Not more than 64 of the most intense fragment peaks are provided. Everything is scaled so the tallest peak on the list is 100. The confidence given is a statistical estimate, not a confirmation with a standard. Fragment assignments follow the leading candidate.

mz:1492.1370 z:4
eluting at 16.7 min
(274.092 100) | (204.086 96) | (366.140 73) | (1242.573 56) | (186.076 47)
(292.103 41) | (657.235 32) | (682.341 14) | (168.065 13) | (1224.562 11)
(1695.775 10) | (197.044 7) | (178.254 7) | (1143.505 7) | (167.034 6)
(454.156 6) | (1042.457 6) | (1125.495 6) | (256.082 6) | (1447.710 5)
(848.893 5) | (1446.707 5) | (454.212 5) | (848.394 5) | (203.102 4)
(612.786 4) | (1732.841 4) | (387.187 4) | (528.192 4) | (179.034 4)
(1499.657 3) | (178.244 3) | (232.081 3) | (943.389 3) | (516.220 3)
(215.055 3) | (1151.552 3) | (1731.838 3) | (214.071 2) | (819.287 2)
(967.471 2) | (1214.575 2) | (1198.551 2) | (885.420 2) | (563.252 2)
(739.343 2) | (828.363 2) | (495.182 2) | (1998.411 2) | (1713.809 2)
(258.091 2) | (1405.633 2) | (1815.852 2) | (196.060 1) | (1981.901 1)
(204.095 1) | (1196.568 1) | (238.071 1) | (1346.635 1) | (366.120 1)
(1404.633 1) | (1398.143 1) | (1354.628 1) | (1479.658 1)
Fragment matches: -
Likeliest peptide: unidentified

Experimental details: The biological material was derived from Homo sapiens. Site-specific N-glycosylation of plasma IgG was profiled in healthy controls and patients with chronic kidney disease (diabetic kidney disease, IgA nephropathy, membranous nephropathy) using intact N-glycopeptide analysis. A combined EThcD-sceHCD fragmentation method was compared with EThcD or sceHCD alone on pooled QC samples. Digestion was done with trypsin. Fragment spectra were generated by HCD and measured on Orbitrap Fusion Lumos.